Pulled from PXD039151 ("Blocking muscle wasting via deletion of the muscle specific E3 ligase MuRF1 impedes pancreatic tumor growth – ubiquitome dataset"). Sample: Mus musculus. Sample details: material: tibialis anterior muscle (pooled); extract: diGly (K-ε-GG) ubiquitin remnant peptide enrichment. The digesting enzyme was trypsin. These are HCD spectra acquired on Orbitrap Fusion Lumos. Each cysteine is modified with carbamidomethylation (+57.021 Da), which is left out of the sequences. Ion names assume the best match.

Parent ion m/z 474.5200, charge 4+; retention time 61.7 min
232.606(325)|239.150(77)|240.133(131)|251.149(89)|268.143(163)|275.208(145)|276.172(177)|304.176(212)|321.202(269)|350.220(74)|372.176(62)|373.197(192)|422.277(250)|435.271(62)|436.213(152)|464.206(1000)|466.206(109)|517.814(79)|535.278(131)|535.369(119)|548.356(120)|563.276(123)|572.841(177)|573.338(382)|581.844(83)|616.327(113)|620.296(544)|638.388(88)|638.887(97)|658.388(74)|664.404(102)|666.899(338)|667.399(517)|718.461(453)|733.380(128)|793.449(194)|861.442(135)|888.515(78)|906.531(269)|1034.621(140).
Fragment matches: y2 +KK 275.208, y3 +F 422.277, y4 +I 535.369, y5 +E 664.404, y6 +E 793.449, y7 +I 906.531, y8 +K 1034.621, y8^2+ 517.814, y9^2+ +Q 581.844, y10^2+ +L 638.388, y11^2+ +G 666.899, b2 +RF 304.176, b3 +C 464.206, b3^2+ 232.606, b4 +V 563.276, b5 +G 620.296, b6 +L 733.380, b7 +Q 861.442, b10^2+ +KIE 616.327, y7-H2O 888.515, y9-H2O^2+ 572.841, y9-NH3^2+ 573.338, y11-NH3^2+ 658.388, a3 436.213, a4 535.278, int FK 276.172, int IEE 372.176, y10^2+ 13C 638.887, y11^2+ 13C 667.399
Proposed peptides:
1. RFCVGLQKIEEIFKK | 0.99
Mods: only the fixed ones
Chemical formula: C87H143N23O22S
Calculated monoisotopic mass: 1894.0499 Da
Error: +0.5 ppm
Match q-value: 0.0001
Protein's organism: Mus musculus
Observed mass: 1894.051 Da
Residues whose order the peaks leave open: R1-F2